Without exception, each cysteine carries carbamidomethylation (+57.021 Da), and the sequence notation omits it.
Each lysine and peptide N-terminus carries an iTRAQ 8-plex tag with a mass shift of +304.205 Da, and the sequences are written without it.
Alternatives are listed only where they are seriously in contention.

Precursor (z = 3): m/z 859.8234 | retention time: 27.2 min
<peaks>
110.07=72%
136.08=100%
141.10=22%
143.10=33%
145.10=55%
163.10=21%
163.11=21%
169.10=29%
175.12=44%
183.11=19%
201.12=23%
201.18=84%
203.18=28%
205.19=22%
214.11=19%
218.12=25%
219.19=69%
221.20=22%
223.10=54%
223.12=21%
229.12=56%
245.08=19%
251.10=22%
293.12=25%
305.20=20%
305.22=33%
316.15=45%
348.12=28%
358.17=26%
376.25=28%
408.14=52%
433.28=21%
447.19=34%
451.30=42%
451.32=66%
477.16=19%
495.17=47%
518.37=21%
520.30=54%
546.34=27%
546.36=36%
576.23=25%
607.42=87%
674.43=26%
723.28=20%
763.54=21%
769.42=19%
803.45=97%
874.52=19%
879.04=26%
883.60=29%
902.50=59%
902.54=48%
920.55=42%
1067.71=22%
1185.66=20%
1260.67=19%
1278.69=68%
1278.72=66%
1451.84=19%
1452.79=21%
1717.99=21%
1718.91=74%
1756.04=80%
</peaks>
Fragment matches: 175.12 [y1], 607.42 [y2], 920.55 [y5], 1278.72 [y8], 376.25 [b1], 433.28 [b2], 546.36 [b3], 674.43 [b4], 803.45 [b5], 902.54 [b6], 520.30 [b7^2], 518.37 [a3], 110.07 [immonium H]
Proposed sequence: AGIQEVHFLPFNPTDKR - 99%
Modified residues: only the fixed ones | Elemental formula: C104[13C]14H185N31[15N]2O31 | Monoisotopic mass: 2576.4325 Da | Mass error: +6.2 ppm | Share of listed intensity explained: 26% | Cleavages seen: 11 of 16 | Residues the ladder does not order: F8-L9, P10-N12, P13-D15

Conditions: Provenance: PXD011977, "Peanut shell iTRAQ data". Species of origin: Arachis hypogaea. Conditions of this sample: run type: fraction series; material: shell; extract: high-pH reversed-phase peptide fraction; itraq channels: mixed treatment conditions. The proteins were cleaved with trypsin. MS used: TripleTOF 5600.